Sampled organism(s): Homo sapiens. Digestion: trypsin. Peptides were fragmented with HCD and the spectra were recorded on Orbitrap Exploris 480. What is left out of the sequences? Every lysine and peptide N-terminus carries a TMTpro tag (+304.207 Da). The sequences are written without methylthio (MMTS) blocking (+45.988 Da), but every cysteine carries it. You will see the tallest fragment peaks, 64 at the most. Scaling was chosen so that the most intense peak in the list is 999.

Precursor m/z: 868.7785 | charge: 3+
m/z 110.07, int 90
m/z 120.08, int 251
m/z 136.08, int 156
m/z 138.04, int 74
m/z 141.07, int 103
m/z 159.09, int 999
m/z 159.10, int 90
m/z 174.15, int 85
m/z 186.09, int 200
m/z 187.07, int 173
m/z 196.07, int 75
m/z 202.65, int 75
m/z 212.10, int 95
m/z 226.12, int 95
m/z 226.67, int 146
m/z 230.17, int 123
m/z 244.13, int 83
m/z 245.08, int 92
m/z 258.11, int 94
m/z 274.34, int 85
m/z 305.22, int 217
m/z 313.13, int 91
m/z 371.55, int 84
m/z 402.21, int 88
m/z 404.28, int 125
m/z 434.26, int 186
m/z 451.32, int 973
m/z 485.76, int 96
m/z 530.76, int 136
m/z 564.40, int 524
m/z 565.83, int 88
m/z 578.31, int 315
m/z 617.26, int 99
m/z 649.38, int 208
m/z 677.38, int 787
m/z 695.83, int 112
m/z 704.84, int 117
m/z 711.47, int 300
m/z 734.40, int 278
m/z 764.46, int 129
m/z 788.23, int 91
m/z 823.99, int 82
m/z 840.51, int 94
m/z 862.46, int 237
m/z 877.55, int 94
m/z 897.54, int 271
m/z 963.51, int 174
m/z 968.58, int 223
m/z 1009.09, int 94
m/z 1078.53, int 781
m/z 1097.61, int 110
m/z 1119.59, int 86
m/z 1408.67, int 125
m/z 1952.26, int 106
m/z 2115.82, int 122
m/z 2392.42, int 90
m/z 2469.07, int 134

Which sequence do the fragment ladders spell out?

The precursor sits at m/z 868.7785 with charge 3+, so the neutral mass is 2603.314 Da.

y ladder, read from the C-terminal end, beginning with water plus a proton (19.018):
y1 451.32: +432.30 = K(+304.21)
y2 564.40: +113.08 = L/I
y3 711.47: +147.07 = F
y4 840.51: +129.04 = E
y5 897.54: +57.03 = G
y6 968.58: +71.04 = A
y7 1097.61: +129.03 = E
The gap from the last y ion to the whole peptide (MH+) is 1506.71, which corresponds to a gap that this step does not resolve

Series: b; read from: N-terminus; start: a proton (1.007):
b1 434.26: +433.25 = E with the terminal +304.21
b3 578.31: +144.05 = maybe G + S; order not shown
b4 677.38: +99.07 = V
b5 734.40: +57.02 = G
b6 862.46: +128.06 = Q
b7 963.51: +101.05 = T
b8 1078.53: +115.02 = D
b? 1408.67: +330.14 = a gap that this step does not resolve

Across the two ladders, b 1408.67 to the complement of y 1097.61: 99.05 = V

These steps get as far as E<144.05>VGQTD<330.14>VEAGEFLK, leaving the gaps open. L = Leu or Ile.

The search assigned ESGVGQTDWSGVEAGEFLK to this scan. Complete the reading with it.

Gap 144.05 -> SG (144.053)
Gap 330.14 -> WSG (330.133)
Calculated mass 2603.336 Da; observed 2603.314 Da.

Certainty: almost certain, 99%
Assigned peaks: y(1) +K 451.32 | y(2) +L 564.40 | y(3) +F 711.47 | y(4) +E 840.51 | y(5) +G 897.54 | y(6) +A 968.58 | y(7) +E 1097.61 | b(1) +E 434.26 | b(3) +SG 578.31 | b(4) +V 677.38 | b(5) +G 734.40 | b(6) +Q 862.46 | b(7) +T 963.51 | b(8) +D 1078.53 | b(11) +WSG 1408.67 | a(4) 649.38 | int(GQ) 186.09 | int(GE) 187.07 | int(SGV-H2O) 226.12 | int(SGV) 244.13 | int(EAG) 258.11 | imm. F 120.08 | imm. W 159.09 | whole tag 305.22